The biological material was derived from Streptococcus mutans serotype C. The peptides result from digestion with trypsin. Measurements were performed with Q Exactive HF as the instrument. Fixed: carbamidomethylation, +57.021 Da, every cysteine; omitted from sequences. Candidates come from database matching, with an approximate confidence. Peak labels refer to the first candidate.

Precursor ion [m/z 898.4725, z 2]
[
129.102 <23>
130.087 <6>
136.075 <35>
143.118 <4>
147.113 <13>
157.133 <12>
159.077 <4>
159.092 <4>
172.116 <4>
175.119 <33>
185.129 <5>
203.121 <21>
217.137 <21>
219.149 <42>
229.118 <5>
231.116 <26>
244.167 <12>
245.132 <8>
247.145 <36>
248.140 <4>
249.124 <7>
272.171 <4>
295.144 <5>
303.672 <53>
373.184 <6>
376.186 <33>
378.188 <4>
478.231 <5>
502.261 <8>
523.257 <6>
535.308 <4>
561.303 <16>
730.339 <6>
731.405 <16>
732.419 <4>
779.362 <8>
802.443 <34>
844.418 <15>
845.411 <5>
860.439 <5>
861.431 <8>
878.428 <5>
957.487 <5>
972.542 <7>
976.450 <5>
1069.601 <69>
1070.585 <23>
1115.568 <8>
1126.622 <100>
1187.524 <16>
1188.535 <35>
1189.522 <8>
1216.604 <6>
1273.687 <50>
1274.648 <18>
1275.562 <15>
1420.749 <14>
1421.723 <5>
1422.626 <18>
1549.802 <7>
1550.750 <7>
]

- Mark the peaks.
  175.119	y1 +R
561.303	y5
731.405	y7 +GL
802.443	y8 +A
972.542	y10 +GL
1069.601	y11 +P
535.308	y11²⁺
1126.622	y12 +G
1273.687	y13 +F
1420.749	y14 +F
1549.802	y15 +E
247.145	b2 +FV
376.186	b3 +E
523.257	b4 +F
219.149	a2
157.133	internal LA-CO
185.129	internal LA
229.118	internal VE
295.144	internal FF

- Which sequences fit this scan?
  * FVEFFGPGLAGLSLADR, probability 99%

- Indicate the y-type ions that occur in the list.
  y1, y5, y7, y8, y10, y11, y12, y13, y14 and y15.

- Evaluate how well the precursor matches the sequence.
  0.0 ppm, based on a calculated m/z of 898.4725.

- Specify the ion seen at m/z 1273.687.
  The ion y13 gives the peak at m/z 1273.687; it corresponds to the last 13 residues (FGPGLAGLSLADR), charge 1+.